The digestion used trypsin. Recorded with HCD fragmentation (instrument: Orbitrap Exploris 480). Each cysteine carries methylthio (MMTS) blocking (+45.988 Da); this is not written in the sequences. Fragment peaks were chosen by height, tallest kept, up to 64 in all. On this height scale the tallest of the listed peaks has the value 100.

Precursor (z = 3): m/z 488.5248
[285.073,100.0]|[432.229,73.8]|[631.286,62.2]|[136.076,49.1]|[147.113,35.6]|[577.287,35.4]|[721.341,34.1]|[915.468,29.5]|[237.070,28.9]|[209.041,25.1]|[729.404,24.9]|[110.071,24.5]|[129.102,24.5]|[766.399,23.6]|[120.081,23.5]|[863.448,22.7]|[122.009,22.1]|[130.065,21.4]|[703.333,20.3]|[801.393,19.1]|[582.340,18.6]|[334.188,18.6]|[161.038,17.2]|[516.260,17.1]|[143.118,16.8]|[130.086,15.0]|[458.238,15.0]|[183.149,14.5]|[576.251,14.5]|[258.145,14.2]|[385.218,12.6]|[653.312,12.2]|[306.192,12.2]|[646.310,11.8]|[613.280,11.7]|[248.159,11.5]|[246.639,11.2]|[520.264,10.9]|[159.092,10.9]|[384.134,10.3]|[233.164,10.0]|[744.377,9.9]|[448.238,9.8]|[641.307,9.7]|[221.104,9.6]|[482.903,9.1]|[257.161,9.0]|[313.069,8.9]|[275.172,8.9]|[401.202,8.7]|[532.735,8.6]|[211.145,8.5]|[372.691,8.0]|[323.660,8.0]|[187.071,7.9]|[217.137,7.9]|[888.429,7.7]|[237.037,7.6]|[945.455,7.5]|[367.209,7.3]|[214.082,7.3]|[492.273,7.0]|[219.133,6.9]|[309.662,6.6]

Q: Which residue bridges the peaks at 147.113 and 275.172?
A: The gap comes to 128.059. The residue that fits is glutamine (Q), residue mass 128.059.

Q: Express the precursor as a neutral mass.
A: 1462.553 Da, calculated as (m/z − 1.00728) × 3.

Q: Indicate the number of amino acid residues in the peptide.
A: Residue count: 12.

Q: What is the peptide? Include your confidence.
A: {"CYSCGEFGHIQK": "99%"}

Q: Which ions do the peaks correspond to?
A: imm. H at 110.071; imm. F at 120.081; a1 at 122.009; y1-H2O at 129.102; y1-NH3 at 130.086; imm. Y at 136.076; y1 at 147.113; y2-H2O at 257.161; y2-NH3 at 258.145; y2 at 275.172; a2 at 285.073; b2 at 313.069; y8 2+ at 458.238; y9 2+ at 532.735; y10 2+ at 576.251; y5 at 582.340; y6 at 729.404; y8 at 915.468

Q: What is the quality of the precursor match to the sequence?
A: The theoretical m/z is 488.5240, which gives an error of +1.6 ppm.

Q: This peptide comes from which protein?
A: CCHC-type zinc finger nucleic acid binding protein (Cnbp, P62634), residues 119 to 130 (other genes whose proteins hold it: 1).

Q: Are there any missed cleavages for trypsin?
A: No site was missed.

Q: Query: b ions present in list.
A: b2.